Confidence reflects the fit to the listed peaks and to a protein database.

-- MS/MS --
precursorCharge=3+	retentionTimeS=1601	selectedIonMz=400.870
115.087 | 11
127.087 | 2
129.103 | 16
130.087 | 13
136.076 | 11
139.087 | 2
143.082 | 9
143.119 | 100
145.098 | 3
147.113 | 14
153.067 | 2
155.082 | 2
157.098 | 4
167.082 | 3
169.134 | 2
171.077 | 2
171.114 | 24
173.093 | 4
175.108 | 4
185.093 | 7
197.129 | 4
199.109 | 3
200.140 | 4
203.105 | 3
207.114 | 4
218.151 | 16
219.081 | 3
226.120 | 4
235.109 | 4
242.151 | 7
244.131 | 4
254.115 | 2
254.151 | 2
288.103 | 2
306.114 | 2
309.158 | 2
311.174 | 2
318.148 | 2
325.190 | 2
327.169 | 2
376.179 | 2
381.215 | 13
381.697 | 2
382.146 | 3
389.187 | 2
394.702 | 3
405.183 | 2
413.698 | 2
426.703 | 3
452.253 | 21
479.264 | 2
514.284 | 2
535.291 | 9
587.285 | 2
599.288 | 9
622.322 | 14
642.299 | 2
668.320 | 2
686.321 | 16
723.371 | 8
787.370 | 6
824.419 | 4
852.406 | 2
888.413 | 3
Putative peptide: GLAATTSM(ox)AYAK, probability 0.99
Chemical formula: C51H85N13O18S
Monoisotopic mass: 1199.5856 Da
Intensity explained: 85%
Cleavages seen: 10 of 11
From protein: Fanconi anemia group E protein (FANCE, Q9HB96)
Location: 480-491
Fragment assignments: {"115.087": "internal AA-CO", "129.103": "y1-H2O", "130.087": "y1-NH3", "136.076": "immonium Y", "143.082": "internal AA", "143.119": "a2", "145.098": "internal AT-CO", "147.113": "y1", "155.082": "internal AT-H2O", "171.114": "b2", "173.093": "internal AT", "175.108": "internal TT-CO", "185.093": "internal TT-H2O", "200.140": "y2-H2O", "203.105": "internal TT", "207.114": "internal AY-CO", "218.151": "y2", "219.081": "internal M(ox)A", "226.120": "internal AAT-H2O", "235.109": "internal AY", "242.151": "b3", "244.131": "internal AAT", "288.103": "internal SM(ox)A-H2O", "306.114": "internal SM(ox)A", "381.215": "y3", "382.146": "internal M(ox)AY", "452.253": "y4", "535.291": "y5-CH4SO", "599.288": "y5", "622.322": "y6-CH4SO", "686.321": "y6", "723.371": "y7-CH4SO", "787.370": "y7", "824.419": "y8-CH4SO", "888.413": "y8"}

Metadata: Species sampled: Homo sapiens. Digestion protease: trypsin. Precursors were fragmented using HCD.